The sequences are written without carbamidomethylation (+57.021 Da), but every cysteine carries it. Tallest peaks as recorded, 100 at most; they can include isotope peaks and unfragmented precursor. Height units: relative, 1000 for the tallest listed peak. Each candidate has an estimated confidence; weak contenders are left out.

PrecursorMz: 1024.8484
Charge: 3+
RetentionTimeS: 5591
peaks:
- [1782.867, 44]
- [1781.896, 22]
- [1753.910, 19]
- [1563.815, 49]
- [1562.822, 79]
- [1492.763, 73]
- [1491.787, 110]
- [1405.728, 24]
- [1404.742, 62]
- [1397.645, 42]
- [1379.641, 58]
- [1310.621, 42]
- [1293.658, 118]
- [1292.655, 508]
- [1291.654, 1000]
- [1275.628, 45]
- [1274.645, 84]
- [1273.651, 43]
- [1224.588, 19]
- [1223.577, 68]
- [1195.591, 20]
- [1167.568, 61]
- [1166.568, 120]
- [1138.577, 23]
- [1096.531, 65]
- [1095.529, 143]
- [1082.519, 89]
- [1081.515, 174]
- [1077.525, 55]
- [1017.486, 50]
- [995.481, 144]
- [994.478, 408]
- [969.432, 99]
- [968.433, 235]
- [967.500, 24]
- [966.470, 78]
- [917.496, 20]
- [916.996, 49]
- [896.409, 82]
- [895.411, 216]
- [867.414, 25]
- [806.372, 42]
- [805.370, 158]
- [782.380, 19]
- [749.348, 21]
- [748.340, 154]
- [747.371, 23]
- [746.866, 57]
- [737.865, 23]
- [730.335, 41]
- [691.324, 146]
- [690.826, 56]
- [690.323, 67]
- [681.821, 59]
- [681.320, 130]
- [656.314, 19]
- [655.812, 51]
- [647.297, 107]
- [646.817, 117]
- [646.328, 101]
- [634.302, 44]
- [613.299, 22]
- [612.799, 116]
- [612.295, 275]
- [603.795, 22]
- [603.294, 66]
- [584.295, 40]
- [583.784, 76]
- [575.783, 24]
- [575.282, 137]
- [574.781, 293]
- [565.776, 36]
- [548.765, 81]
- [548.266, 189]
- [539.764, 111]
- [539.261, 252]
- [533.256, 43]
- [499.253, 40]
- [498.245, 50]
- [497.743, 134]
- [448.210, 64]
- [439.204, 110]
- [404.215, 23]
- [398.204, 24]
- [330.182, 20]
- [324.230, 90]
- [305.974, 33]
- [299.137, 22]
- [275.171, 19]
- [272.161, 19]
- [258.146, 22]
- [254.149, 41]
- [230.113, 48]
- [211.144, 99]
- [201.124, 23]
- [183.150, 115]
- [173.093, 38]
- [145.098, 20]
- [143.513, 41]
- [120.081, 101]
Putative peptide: RCASTATFVTAGSSLASLPILYNGTEEQK
Estimated confidence: near certain
Lower-ranked matches: nothing close
Error: +0.0 ppm
Explained intensity: 90%
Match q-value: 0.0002
From protein: Acyl-CoA dehydrogenase, short-chain specific (acdB, Q188I5)
Location: 77-105
Protein's organism: Clostridioides difficile
Order taken from the database: R1-A6, P19-I20, Q28-K29
Peak identities:
m/z 1291.654: y11+
m/z 1292.655: y11+ isotope
m/z 994.478: b9+
m/z 574.781: b11-H2O++
m/z 612.295: b12++
m/z 539.261: b10-H2O++
m/z 968.433: y8+
m/z 895.411: b8+
m/z 548.266: b10++
m/z 1081.515: y9+
m/z 805.370: y7+
m/z 748.340: b7+
m/z 691.324: y6+
m/z 995.481: b9+ isotope
m/z 1095.529: b10+
m/z 575.282: b11-H2O++ isotope
m/z 497.743: b9++
m/z 1166.568: b11+
m/z 1293.658: y11+ 2nd isotope
m/z 646.817: b13-H2O++
m/z 612.799: b12++ isotope
m/z 183.150: int(LP-CO)
m/z 539.764: b10-H2O++ isotope
m/z 439.204: b8-H2O++
m/z 1491.787: y13+
m/z 647.297: b6+
m/z 120.081: immonium F
m/z 646.328: y11++
m/z 211.144: int(LP)
m/z 969.432: y8+ isotope
m/z 324.230: int(LPI)
m/z 1082.519: y9+ isotope
m/z 1274.645: y11-NH3+
m/z 896.409: b8+ isotope
m/z 548.765: b10++ isotope
m/z 1562.822: y14+
m/z 583.784: b11++
m/z 1223.577: b12+
m/z 690.323: b14-H2O++
m/z 603.294: b12-H2O++
m/z 1096.531: b10+ isotope
m/z 448.210: b8++
m/z 1404.742: y12+
m/z 1167.568: b11+ isotope
m/z 1379.641: b14-H2O+
m/z 746.866: b15-H2O++
m/z 690.826: b14-H2O++ isotope
m/z 1077.525: b10-H2O+
m/z 655.812: b13++
m/z 498.245: b9++ isotope
m/z 1563.815: y14+ isotope
m/z 230.113: int(TAG)
m/z 634.302: y5+
m/z 1273.651: y11-H2O+
m/z 533.256: y4+
m/z 806.372: y7+ isotope
m/z 1310.621: b13+
m/z 1397.645: b14+
m/z 730.335: b7-H2O+
m/z 254.149: int(VTA-H2O)
m/z 173.093: int(TA)
m/z 867.414: a8+
m/z 575.783: b11-H2O++ 2nd isotope
m/z 404.215: y3+
m/z 201.124: int(VT)
m/z 737.865: y13-NH3++
m/z 747.371: b15-H2O++ isotope
m/z 603.795: b12-H2O++ isotope
m/z 613.299: b12++ 2nd isotope
m/z 1781.896: b18+
m/z 258.146: y2-NH3+
m/z 749.348: b7+ isotope
m/z 1195.591: a12+
m/z 145.098: int(TA-CO)
m/z 275.171: y2+
m/z 782.380: b16-H2O++
m/z 656.314: b13++ isotope
m/z 1224.588: b12+ isotope
m/z 272.161: int(VTA)

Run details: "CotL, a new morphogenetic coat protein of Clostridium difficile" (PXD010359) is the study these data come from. The sample was taken from Clostridioides difficile 630. Sample details: strain: 630; material: spores; extract: total spore proteins, urea 8 M. Protease for the digest: trypsin. Acquisition details: instrument Q Exactive HF, fragmentation HCD.